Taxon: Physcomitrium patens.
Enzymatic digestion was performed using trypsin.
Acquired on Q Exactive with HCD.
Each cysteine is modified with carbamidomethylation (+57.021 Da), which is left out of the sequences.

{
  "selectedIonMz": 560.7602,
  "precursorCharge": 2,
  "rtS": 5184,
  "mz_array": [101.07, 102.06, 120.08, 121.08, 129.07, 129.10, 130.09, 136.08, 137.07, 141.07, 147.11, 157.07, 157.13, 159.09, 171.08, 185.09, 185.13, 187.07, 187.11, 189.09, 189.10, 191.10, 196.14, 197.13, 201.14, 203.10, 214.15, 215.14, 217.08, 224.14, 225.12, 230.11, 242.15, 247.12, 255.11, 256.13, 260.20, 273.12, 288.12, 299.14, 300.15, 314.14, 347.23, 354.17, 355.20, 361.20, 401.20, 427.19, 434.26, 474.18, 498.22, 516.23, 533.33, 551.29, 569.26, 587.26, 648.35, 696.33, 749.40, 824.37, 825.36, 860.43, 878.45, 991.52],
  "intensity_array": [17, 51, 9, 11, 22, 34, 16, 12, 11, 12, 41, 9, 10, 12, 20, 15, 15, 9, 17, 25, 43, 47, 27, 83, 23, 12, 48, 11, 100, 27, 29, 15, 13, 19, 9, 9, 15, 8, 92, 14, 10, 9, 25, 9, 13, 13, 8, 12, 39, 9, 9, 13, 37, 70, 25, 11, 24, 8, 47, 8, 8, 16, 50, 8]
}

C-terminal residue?
Residue: alanine (A).

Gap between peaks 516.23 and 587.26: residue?
A gap of 71.03 fits alanine (A), residue mass 71.04.

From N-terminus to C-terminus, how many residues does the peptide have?
Its length is 12 residues.

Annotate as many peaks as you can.
217.08	b2
288.12	b3
191.10	y2
569.26	b6-H2O
189.09	a2
516.23	b5
587.26	b6
300.15	int. DAL
255.11	int. GNT-H2O
401.20	b4
273.12	int. GNT

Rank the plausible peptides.
1) TDALDAAGNTTA: 99%

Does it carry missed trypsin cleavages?
No, none.